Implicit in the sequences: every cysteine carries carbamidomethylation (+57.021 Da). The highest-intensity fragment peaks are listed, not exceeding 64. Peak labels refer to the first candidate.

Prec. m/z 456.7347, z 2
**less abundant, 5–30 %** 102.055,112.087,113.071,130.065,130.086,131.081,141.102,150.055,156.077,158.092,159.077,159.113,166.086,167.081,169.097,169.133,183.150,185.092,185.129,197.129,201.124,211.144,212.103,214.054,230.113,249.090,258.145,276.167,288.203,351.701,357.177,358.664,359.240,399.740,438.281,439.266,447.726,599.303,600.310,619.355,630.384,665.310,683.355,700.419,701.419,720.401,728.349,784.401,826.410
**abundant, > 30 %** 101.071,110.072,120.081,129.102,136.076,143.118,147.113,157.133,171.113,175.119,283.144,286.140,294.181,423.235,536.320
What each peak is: y1+ (175.119), y2+ (276.167), y3+ (423.235), y4+ (536.320), y5+ (683.355), y6+ (784.401), b3+ (230.113), y1-NH3+ (158.092), y5-CH4SO+ (619.355), y6-CH4SO+ (720.401), b3-H2O+ (212.103), a2+ (101.071), prec-H2O++ (447.726), Imm-R-NH3 (112.087), Imm-F (120.081)
Match: GATM[+15.9949]IFTR (high)
Mods: oxidation on M4
Molecular formula: C39H65N11O12S
Precursor mass error: +1.5 ppm
Share of listed intensity explained: 34%
Bond coverage: 6 of 7
Protein match: RNA helicase (rhlE, O05855)
Residues whose order the peaks leave open: G1-A2

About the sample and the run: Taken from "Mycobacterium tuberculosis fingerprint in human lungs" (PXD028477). Organisms in this study: Homo sapiens and Mycobacterium tuberculosis H37Rv. EBC lyophilised; 35 µg protein in 5% SDS, TCEP/chloroacetamide, S-Trap trypsin digestion; nanoLC C18 50 cm, 60 min gradient, Q Exactive HF-X DDA top12 HCD; Mascot search against human and M. tuberculosis H37Rv. Recorded for this sample: material: exhaled breath condensate; extract: total protein, trypsin digest. Peptides were generated by digestion with trypsin. Instrument used: Q Exactive HF-X.